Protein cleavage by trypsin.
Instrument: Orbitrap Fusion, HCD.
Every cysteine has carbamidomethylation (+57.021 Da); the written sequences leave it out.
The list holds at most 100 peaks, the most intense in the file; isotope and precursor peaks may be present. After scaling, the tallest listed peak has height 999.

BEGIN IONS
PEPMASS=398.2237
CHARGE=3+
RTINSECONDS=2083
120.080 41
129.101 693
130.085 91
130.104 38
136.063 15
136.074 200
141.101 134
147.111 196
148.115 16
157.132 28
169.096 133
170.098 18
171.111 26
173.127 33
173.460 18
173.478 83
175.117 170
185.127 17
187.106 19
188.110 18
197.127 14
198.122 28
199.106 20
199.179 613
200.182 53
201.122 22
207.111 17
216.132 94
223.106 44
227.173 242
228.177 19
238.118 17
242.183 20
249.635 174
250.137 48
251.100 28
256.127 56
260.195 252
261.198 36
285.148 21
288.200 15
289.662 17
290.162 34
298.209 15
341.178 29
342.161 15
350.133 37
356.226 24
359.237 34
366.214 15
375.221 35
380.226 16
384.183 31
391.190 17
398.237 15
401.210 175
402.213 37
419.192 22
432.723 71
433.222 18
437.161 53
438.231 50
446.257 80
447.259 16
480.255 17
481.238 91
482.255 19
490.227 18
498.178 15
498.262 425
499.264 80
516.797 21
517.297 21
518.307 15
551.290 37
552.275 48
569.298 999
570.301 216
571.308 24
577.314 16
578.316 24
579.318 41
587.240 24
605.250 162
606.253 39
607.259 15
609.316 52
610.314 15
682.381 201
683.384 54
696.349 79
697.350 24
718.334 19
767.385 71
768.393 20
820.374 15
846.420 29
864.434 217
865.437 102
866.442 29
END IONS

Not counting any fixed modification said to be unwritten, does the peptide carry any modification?
None to report.

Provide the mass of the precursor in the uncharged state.
Take the m/z, subtract 1.00728, multiply what remains by 3, and you get 1191.649 Da.

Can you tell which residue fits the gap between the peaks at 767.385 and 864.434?
Subtraction gives 97.049, which matches the residue mass of proline (P) (97.053).

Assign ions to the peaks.
* 129.10 = y1-18
* 130.09 = y1-17
* 130.10 = y1-18 13C
* 136.07 = Imm-Y
* 147.11 = y1
* 148.12 = y1 13C
* 173.13 = a2
* 201.12 = b2
* 238.12 = internal PAS-18
* 242.18 = y2-18
* 256.13 = internal PAS
* 260.20 = y2
* 261.20 = y2 13C
* 350.13 = internal YAD
* 375.22 = y3
* 401.21 = b8-17(2+)
* 419.19 = internal PASY
* 432.72 = y8(2+)
* 433.22 = y8(2+) 13C
* 437.16 = internal SYAD
* 446.26 = y4
* 447.26 = y4 13C
* 490.23 = internal PASYA
* 605.25 = internal PASYAD
* 606.25 = internal PASYAD 13C
* 607.26 = internal PASYAD 13C2
* 609.32 = y5
* 610.31 = y5 13C
* 696.35 = y6
* 697.35 = y6 13C
* 767.39 = y7
* 768.39 = y7 13C
* 846.42 = y8-18
* 864.43 = y8
* 865.44 = y8 13C
* 866.44 = y8 13C2

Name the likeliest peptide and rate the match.
LSKPASYADIK
Match probability: 99%

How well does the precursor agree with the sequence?
The calculated value is m/z 398.2239, and the resulting error is -0.6 ppm.

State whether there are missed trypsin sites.
Count: 0.

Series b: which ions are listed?
b2.